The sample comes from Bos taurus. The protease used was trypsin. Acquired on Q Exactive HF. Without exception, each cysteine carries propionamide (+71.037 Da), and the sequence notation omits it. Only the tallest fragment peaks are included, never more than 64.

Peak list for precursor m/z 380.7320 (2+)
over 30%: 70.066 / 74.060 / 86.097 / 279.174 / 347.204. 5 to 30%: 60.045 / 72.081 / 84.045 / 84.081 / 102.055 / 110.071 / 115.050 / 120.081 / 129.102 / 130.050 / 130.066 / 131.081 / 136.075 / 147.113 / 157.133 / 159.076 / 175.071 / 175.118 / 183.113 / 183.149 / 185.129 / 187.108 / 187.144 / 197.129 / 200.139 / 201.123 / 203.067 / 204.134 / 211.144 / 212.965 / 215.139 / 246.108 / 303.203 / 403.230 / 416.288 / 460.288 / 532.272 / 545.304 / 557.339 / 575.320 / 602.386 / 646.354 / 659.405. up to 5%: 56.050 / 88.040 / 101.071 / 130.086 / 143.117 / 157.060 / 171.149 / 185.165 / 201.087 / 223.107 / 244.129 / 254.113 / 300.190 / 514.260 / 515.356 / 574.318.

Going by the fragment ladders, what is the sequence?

Since the precursor at m/z 380.7320 has charge 2+, its neutral mass is 759.449 Da.

Start at 19.018 (water plus a proton) and follow the y series from the C-terminus:
y1 147.113: +128.095 = K
y2 204.134: +57.021 = G
y3 303.203: +99.069 = V
y4 416.288: +113.085 = L/I
y5 515.356: +99.068 = V
y6 602.386: +87.030 = S
y7 659.405: +57.019 = G
Final y -> MH+: 101.05 = T

b ions read from the N-terminal end; the starting point is a proton (1.007):
b2 159.076: +158.069 = possibly A + S, or G + T
b3 246.108: +87.032 = S

The match is TGSVLVGK (calculated mass 759.449 Da). The mass differences alone cannot distinguish L from I.

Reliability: 0.99
Peak identities: 147.113: y1, 204.134: y2, 303.203: y3, 416.288: y4, 515.356: y5, 602.386: y6, 659.405: y7, 159.076: b2, 246.108: b3, 129.102: y1-H2O, 130.086: y1-NH3, 187.108: y2-NH3, 74.060: a1, 131.081: a2, 244.129: int GSV, 300.190: int SVL, 60.045: S immonium, 72.081: V immonium, 84.081: K-NH3 immonium, 86.097: L/I immonium